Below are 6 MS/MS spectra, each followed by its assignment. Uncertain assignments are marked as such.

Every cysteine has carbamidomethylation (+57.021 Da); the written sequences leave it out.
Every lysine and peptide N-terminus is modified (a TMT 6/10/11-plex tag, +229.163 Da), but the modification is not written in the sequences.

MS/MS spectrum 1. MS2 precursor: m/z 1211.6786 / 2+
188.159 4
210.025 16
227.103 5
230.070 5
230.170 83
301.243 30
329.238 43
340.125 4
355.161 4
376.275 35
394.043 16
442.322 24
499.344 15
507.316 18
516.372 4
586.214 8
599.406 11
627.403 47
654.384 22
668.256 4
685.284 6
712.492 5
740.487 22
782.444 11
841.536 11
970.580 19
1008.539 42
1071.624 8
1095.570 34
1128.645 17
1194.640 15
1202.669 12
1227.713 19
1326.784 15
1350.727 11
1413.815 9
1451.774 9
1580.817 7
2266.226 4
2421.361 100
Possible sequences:
#1 VLGQLTETGVVSPEQFMK as its M+1 isotope: 99%
Explained intensity: 91%; Order not fixed by the main ion series: P13-E14
Fragment ions:
376.275,y1
507.316,y2
654.384,y3
782.444,y4
1008.539,y6
1095.570,y7
1194.640,y8
1350.727,y10
1451.774,y11
1580.817,y12
329.238,b1
442.322,b2
499.344,b3
627.403,b4
740.487,b5
841.536,b6
970.580,b7
1071.624,b8
1128.645,b9
1227.713,b10
1326.784,b11
1413.815,b12
301.243,a1
599.406,a4
712.492,a5
1202.669,p-NH3^2+
2421.361,p
227.103,PE internal
355.161,PEQ internal
230.170,tag ion

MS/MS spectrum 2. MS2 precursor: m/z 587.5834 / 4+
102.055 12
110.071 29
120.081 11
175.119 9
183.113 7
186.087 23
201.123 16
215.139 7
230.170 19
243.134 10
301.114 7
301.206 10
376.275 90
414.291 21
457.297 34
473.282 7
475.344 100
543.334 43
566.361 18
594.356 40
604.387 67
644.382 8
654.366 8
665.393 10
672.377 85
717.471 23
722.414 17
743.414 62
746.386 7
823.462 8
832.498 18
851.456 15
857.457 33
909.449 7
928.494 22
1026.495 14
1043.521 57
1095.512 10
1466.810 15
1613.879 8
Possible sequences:
#1 KDHRDNLEFFLAGIGR as its M+1 isotope: 60%
#2 VQSQAPLATCLTKTQSR: 5%
More than one sequence is compatible with the scan.
Fragment ions for the leading candidate:
175.119,y1
473.282,y5
1466.810,b8
1613.879,b9
102.055,immonium E
110.071,immonium H
120.081,immonium F
230.170,tag ion

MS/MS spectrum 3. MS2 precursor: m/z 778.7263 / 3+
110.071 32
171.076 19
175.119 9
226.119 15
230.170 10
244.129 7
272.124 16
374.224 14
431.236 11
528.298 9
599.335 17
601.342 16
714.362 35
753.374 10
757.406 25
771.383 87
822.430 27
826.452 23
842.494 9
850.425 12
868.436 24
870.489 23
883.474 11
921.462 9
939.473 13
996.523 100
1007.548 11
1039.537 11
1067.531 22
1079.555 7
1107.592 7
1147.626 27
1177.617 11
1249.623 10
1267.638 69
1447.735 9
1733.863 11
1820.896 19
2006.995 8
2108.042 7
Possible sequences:
#1 GSPGADGPAGAP[Oxidation]GTP[Oxidation]GPQGIAGQR: 70%
Fragment ions:
175.119,y1
431.236,y4
601.342,y6
826.452,y8
883.474,y9
996.523,y10
1267.638,y13
374.224,b2
528.298,b4
599.335,b5
714.362,b6
771.383,b7
868.436,b8
939.473,b9
1067.531,b11
1079.555,y11-H2O
1249.623,y13-H2O
753.374,b7-H2O
850.425,b8-H2O
921.462,b9-H2O
1039.537,a11
171.076,P[Oxidation]G internal
226.119,PQ internal
272.124,P[Oxidation]GT internal
230.170,tag ion

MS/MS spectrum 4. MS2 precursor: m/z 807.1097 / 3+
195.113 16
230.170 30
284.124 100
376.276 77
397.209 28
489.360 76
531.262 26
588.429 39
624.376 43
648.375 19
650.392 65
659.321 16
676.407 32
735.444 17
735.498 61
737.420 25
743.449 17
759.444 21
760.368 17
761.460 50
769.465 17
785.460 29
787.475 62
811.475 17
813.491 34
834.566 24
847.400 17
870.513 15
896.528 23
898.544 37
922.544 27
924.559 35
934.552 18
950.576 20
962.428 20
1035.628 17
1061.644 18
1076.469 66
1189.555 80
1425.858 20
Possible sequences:
#1 EGDQTSN[Deamidated]NIPADIVFVLK: 95%
#2 EGDQTSNN[Deamidated]IPADIVFVLK: 5%
These differ only in where the modification sits.
Explained intensity: 49%; Order not fixed by the main ion series: E1-D3, P10-I13
Fragment ions for the leading candidate:
376.276,y1
489.360,y2
588.429,y3
735.498,y4
834.566,y5
531.262,b3
659.321,b4
760.368,b5
847.400,b6
962.428,b7
1076.469,b8
1189.555,b9
284.124,PAD internal
397.209,IPAD internal
230.170,tag ion

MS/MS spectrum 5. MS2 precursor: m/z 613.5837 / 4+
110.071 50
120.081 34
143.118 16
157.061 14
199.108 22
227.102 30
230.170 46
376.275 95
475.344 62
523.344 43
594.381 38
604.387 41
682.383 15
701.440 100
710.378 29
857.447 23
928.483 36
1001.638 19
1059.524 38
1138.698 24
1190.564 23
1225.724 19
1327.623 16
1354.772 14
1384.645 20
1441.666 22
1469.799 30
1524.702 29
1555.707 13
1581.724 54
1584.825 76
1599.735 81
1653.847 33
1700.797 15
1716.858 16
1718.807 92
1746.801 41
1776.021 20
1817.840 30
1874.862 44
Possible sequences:
#1 LDKVSHSEDDCLAFK: 99%
Explained intensity: 33%; Order not fixed by the main ion series: L1-S5, C11-L12
Fragment ions:
376.275,y1
523.344,y2
594.381,y3
1001.638,b5
1138.698,b6
1225.724,b7
1354.772,b8
1469.799,b9
1584.825,b10
110.071,immonium H
120.081,immonium F
230.170,tag ion

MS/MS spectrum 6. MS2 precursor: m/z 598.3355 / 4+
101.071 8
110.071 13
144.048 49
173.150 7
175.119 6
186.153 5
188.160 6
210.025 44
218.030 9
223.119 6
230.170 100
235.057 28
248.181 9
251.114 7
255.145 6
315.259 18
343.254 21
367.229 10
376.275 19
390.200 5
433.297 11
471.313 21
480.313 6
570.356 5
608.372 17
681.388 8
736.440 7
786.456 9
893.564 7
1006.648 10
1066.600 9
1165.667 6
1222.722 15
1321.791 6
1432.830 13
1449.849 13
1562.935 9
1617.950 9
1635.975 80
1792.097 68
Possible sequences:
#1 HLQVNVTNPVQCSLHGK as its M+1 isotope: 80%
Fragment ions:
376.275,y1
433.297,y2
570.356,y3
367.229,b1
480.313,b2
608.372,b3
101.071,immonium Q
110.071,immonium H
230.170,tag ion

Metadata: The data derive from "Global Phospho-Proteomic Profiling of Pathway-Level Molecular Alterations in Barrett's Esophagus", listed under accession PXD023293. Taxon: Homo sapiens. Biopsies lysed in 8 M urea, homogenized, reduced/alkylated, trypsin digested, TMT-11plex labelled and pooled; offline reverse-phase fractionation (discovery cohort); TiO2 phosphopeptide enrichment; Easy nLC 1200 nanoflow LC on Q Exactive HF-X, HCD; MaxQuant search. The proteins had been digested by trypsin. Spectra from Q Exactive HF-X. Charge deconvolution was applied to those fragments whose charge was readable.